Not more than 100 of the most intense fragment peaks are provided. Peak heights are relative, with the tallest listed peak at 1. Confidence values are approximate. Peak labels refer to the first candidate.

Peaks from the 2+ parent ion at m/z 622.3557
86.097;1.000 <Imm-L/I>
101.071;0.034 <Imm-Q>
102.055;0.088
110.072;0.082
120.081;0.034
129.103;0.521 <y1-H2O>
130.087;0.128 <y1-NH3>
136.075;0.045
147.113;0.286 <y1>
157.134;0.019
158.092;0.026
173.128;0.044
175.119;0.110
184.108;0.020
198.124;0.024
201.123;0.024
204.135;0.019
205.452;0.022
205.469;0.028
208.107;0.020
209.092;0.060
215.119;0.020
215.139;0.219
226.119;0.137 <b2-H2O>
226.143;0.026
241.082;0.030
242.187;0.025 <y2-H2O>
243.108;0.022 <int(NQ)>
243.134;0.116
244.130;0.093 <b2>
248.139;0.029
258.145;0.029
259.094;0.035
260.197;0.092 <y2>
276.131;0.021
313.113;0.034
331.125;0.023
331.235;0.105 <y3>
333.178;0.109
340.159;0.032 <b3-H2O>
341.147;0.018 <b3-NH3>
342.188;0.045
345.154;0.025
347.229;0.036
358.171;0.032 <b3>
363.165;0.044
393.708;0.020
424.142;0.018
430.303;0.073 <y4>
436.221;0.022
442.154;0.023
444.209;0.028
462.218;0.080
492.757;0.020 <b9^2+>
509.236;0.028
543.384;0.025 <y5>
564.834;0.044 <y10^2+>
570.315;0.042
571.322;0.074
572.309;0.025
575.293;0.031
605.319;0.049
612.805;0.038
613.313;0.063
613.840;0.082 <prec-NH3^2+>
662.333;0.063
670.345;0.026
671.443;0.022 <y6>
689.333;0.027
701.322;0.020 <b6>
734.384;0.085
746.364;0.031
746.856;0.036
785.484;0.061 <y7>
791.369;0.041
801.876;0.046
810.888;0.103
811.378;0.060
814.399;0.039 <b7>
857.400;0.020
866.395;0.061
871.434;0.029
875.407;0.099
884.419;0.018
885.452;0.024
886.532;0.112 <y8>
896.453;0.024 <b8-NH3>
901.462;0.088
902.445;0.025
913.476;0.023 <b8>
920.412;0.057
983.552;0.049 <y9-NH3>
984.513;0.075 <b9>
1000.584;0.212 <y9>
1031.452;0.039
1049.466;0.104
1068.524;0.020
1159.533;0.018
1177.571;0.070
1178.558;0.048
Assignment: DKNTNQIVAIK (confidence 0.99)
Chemical formula: C53H94N16O18; Calculated monoisotopic mass: 1242.6932 Da; Intensity explained: 51%; Backbone bonds with an ion: 10 of 10; Protein match: Cyclin-dependent kinase 7 (CDK7, P50613); Protein positions: 31-41; Residues the ladder does not order: none

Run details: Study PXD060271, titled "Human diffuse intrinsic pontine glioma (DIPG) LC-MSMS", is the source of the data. The sample was obtained from Homo sapiens. enzyme=trypsin. MS2 spectra: HCD, acquired on Q Exactive HF.